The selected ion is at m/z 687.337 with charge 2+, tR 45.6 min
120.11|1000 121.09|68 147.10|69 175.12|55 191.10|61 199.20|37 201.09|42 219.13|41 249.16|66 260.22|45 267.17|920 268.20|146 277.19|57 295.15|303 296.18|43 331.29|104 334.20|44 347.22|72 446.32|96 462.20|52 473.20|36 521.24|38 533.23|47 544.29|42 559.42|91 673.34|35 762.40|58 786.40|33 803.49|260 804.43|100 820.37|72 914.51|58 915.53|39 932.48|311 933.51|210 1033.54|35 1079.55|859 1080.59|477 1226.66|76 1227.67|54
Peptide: FFFEDELDAIK
P(correct): 99%
Chemical formula: C66H92N12O20; Cleavages seen: 9 of 10; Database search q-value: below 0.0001; Protein match: Lysine 2,3-aminomutase related protein (Nmar_1772, A9A3W8); Order not fixed by the main ion series: D5-E6
Annotation:
120.11|1000[unassigned] 121.09|68[unassigned] 147.10|69[y1] 175.12|55[unassigned] 191.10|61[unassigned] 199.20|37[unassigned] 201.09|42[unassigned] 219.13|41[unassigned] 249.16|66[unassigned] 260.22|45[y2] 267.17|920[a2] 268.20|146[unassigned] 277.19|57[b2-H2O] 295.15|303[b2] 296.18|43[unassigned] 331.29|104[y3] 334.20|44[unassigned] 347.22|72[unassigned] 446.32|96[y4] 462.20|52[unassigned] 473.20|36[unassigned] 521.24|38[unassigned] 533.23|47[unassigned] 544.29|42[unassigned] 559.42|91[y5] 673.34|35[unassigned] 762.40|58[unassigned] 786.40|33[y7-NH3] 803.49|260[y7] 804.43|100[y7 M+1] 820.37|72[unassigned] 914.51|58[y8-H2O] 915.53|39[unassigned] 932.48|311[y8] 933.51|210[y8 M+1] 1033.54|35[unassigned] 1079.55|859[y9] 1080.59|477[y9 M+1] 1226.66|76[y10] 1227.67|54[unassigned]

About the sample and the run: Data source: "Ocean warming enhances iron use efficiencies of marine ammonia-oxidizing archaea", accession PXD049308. The analysed material came from Nitrosopumilus maritimus SCM1. Experimental condition: strain: SCM1; material: whole cells; medium: trace metal clean medium with 1 mM ammonia. Protein cleavage by trypsin. MS/MS acquired on Orbitrap Fusion. The fragment scans are low resolution (about ±0.5 m/z).